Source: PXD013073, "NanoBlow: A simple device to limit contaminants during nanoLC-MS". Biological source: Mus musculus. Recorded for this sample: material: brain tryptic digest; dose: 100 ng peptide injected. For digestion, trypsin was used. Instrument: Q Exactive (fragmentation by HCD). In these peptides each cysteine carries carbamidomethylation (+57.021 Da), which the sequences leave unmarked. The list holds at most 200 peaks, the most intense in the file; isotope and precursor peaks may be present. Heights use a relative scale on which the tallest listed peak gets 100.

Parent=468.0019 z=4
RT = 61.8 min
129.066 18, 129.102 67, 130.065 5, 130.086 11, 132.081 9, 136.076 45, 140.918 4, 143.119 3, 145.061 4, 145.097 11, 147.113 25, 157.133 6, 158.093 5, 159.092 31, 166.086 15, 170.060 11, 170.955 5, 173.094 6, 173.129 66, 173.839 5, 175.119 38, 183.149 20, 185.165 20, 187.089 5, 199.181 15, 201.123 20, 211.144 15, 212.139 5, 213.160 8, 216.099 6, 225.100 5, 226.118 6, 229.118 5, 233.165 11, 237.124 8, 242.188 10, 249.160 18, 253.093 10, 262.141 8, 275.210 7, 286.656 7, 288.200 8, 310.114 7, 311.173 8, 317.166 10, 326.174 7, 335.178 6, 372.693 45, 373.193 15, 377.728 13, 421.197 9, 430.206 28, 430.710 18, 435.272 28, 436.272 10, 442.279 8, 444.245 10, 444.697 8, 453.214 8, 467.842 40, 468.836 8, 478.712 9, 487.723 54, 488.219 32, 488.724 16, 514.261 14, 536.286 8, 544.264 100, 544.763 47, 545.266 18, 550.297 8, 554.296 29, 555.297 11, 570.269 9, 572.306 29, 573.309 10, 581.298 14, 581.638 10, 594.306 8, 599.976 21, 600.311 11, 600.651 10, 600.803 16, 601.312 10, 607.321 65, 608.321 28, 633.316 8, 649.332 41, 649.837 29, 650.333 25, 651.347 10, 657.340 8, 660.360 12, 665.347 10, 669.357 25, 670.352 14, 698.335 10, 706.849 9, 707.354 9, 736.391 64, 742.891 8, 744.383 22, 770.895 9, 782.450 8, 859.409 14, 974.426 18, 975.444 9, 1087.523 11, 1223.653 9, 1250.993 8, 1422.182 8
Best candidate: AGSLKDPLLDDHGDFIR 90%
Elemental formula: C82H129N23O27; Precursor error: +19.1 ppm; Intensity explained: 61%; Bond coverage: 16 of 16; From protein: Unconventional myosin-VI (Myo6, Q64331); Position in protein: 303-319; Taxon: Mus musculus; Observed mass: 1867.978 Da; Order not shown by the fragments: none
What each peak is:
175.119 y1
288.200 y2
435.272 y3
550.297 y4
607.321 y5
744.383 y6
372.693 y6++
859.409 y7
430.206 y7++
974.426 y8
487.723 y8++
1087.523 y9
544.264 y9++
600.803 y10++
649.332 y11++
706.849 y12++
770.895 y13++
514.261 y13+++
599.976 y16+++
129.066 b2
216.099 b3
572.306 b6
286.656 b6++
669.357 b7
335.178 b7++
782.450 b8
158.093 y1-NH3
421.197 y7-H2O++
478.712 y8-H2O++
698.335 y12-NH3++
311.173 b4-H2O
554.296 b6-H2O
651.347 b7-H2O
326.174 b7-H2O++
145.061 int GS
173.129 int SL-CO
183.149 int PL-CO
201.123 int SL
211.144 int PL
225.100 int DH-CO
229.118 int LD
242.188 int LK
253.093 int DH
310.114 int DHG
444.245 int SLKD
373.193 y6++ 13C
430.710 y7++ 13C
436.272 y3 13C
544.763 y9++ 13C
545.266 y9++ 13C2
555.297 b6-H2O 13C
573.309 b6 13C
600.311 y16+++ 13C
600.651 y16+++ 13C2
608.321 y5 13C
649.837 y11++ 13C
650.333 y11++ 13C2
707.354 y12++ 13C